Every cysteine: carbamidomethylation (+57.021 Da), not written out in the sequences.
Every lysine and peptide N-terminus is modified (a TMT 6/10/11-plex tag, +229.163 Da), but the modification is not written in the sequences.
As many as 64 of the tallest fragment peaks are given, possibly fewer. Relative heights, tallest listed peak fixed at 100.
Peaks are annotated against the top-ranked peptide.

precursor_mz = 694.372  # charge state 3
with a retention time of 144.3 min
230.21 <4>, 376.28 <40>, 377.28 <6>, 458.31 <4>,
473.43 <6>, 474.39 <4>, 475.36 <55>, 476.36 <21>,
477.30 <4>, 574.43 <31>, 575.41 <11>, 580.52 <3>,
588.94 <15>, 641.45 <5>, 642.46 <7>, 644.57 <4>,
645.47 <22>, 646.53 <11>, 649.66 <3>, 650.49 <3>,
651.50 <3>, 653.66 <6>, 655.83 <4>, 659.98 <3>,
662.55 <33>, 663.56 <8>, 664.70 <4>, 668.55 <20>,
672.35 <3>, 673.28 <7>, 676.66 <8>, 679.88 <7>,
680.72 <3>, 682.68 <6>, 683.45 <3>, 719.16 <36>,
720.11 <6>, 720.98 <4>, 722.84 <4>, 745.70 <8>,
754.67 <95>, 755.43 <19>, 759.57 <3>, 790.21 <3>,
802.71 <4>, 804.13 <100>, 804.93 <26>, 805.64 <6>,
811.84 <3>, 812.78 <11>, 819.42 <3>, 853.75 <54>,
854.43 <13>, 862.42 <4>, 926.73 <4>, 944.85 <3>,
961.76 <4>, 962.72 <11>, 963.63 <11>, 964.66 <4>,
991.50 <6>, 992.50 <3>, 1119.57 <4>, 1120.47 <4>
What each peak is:
376.28  y1 +K
475.36  y2 +V
574.43  y3 +V
645.47  y4 +A
962.72  y7 +GM[+15.9949]L
862.42  b6
991.50  b7 +E
1119.57  b8 +Q
588.94  b9++ +G
662.55  b10++ +M[+15.9949]
719.16  b11++ +L
754.67  b12++ +A
804.13  b13++ +V
853.75  b14++ +V
458.31  y2-NH3
377.28  y1 iso1
476.36  y2 iso1
575.41  y3 iso1
646.53  y4 iso1
992.50  b7 iso1
Peptide: EMSGDLEQGM[+15.9949]LAVVK (0.99)
Monoisotopic mass: 2080.0950 Da | Explained intensity: 67% | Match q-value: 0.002 | Organism: Mus musculus | Precursor neutral mass: 2080.094 Da

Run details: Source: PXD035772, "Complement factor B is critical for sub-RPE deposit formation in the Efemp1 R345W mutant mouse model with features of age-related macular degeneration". Sample: Mus musculus. Enzyme used for proteolysis: trypsin. MS/MS on Orbitrap Fusion Lumos, fragmentation by CID. Fragment masses are of low resolution, good to about 0.5 m/z.